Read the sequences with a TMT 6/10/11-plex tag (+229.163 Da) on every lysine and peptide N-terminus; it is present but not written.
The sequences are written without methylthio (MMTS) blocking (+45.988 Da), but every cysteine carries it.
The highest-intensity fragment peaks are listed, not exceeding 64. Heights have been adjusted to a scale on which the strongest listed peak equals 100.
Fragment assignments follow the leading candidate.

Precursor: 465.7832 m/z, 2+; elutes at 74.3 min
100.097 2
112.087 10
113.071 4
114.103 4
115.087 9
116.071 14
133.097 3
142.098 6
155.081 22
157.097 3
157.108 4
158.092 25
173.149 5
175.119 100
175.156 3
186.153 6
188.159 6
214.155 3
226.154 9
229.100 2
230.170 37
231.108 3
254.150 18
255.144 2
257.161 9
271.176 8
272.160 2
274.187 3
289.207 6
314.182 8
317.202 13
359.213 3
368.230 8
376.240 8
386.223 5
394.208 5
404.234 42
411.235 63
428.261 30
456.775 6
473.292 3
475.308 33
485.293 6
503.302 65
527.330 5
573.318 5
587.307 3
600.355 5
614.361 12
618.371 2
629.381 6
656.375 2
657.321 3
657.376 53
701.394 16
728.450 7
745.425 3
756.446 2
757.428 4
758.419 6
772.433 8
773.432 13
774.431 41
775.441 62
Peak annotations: 175.119 y1+ +R, 274.187 y2+ +V, 428.261 y4+ +PG, 527.330 y5+ +V, 614.361 y6+ +S, 317.202 b1+ +S, 404.234 b2+ +S, 503.302 b3+ +V, 600.355 b4+ +P, 657.376 b5+ +G, 756.446 b6+ +V, 157.108 y1-H2O+, 158.092 y1-NH3+, 257.161 y2-NH3+, 314.182 y3-NH3+, 411.235 y4-NH3+, 386.223 b2-H2O+, 485.293 b3-H2O+, 289.207 a1+, 376.240 a2+, 475.308 a3+, 629.381 a5+, 728.450 a6+, 456.775 p-H2O++, 155.081 internal-PG, 157.097 internal-GV, 254.150 internal-VPG, 112.087 immonium R-NH3, 230.170 cleaved tag
Top candidate: SSVPGVR
Assignment confidence: firm
Lower-ranked matches: none found
Modifications: only the fixed ones | Elemental formula: C37[13C]4H72N11[15N]O12 | Intensity explained: 69% | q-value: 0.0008 | Protein match: Vimentin (VIM, G1SWS9) | Protein positions: 72-78

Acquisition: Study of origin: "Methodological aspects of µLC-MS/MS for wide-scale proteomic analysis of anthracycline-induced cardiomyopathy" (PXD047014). The biological material was derived from Oryctolagus cuniculus. Sample details: strain: New Zealand White; material: left ventricular myocardium; tmt channels: daunorubicin-treated and saline control, 3 animals each. Digestion: trypsin. These are HCD spectra acquired on Q Exactive.